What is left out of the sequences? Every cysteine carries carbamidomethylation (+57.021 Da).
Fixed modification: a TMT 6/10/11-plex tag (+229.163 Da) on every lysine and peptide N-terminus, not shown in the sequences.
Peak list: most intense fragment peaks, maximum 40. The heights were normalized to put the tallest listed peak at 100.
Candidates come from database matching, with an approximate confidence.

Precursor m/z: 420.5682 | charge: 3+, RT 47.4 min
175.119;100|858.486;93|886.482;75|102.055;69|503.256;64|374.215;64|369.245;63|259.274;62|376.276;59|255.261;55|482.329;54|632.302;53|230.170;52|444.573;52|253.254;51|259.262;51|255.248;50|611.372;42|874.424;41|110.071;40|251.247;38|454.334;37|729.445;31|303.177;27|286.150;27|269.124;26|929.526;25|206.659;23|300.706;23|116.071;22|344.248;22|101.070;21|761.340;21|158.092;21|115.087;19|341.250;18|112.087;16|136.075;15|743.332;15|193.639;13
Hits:
#1 RLEEEAQR: near certain, 99%
Mods: only the fixed ones; Elemental formula: C49[13C]4H91N16[15N]O18; Theoretical neutral mass: 1258.6833 Da; Share of listed intensity explained: 53%; Backbone bonds with an ion: 7 of 7; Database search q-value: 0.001; Source protein: ACB domain-containing protein (MGAL_10B029558, A0A8B6H166); Location: 180-187; Taxon: Mytilus galloprovincialis; Observed mass: 1258.683 Da
Ions assigned: imm. Q (101.070) | imm. E (102.055) | imm. R-17 (112.087) | y1-17 (158.092) | y1 (175.119) | b1^2+ (193.639) | whole tag (230.170) | y2-17 (286.150) | y2 (303.177) | y3 (374.215) | b2-17 (482.329) | y4 (503.256) | b3-17 (611.372) | y5 (632.302) | y6-18 (743.332) | y6 (761.340) | a5 (858.486) | y7 (874.424) | b5 (886.482)

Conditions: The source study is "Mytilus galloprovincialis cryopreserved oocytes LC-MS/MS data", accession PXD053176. The specimen is from Mytilus galloprovincialis. Experimental condition: material: oocytes; multiplexed conditions: seawater control, DMSO 1.5 M, ethylene glycol 1.5 M, each cryoprotectant with flash freezing or monitored slow freezing; fraction: 1. Cleaved with trypsin. MS instrument: LTQ Orbitrap Elite.